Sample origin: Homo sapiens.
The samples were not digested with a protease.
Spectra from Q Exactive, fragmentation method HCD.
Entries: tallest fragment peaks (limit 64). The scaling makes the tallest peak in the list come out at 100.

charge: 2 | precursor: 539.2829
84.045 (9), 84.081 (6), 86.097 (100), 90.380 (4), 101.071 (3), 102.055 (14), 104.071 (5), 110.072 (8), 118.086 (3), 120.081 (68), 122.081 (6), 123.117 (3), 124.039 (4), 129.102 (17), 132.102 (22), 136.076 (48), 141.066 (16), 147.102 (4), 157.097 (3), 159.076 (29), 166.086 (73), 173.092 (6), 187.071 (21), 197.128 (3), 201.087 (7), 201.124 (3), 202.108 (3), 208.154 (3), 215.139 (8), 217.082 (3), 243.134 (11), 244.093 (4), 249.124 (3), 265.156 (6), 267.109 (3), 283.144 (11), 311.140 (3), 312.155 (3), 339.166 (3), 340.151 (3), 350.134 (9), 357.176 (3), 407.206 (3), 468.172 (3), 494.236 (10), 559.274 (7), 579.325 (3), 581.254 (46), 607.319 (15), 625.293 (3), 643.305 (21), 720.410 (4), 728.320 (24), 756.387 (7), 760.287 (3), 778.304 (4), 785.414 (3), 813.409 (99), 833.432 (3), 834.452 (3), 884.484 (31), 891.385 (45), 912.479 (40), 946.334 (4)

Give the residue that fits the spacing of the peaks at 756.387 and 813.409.
Spacing 57.022 -> glycine (G), residue mass 57.021.

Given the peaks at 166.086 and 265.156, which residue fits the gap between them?
The gap is 99.070, which matches valine (V), residue mass 99.068.

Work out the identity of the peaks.
84.045 [imm E-H2O], 86.097 [imm L/I], 102.055 [imm E], 120.081 [imm F], 129.102 [internal GV-CO], 157.097 [internal GV], 166.086 [y1], 215.139 [internal EL-CO], 243.134 [internal EL], 265.156 [y2], 407.206 [b7^2], 625.293 [b5-H2O], 643.305 [b5], 756.387 [b6], 785.414 [a7], 813.409 [b7], 884.484 [a8], 912.479 [b8]

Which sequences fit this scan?
RELEDLGVF
Confidence: highly likely

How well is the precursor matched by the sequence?
By calculation the m/z is 539.2824, which means an error of +0.9 ppm.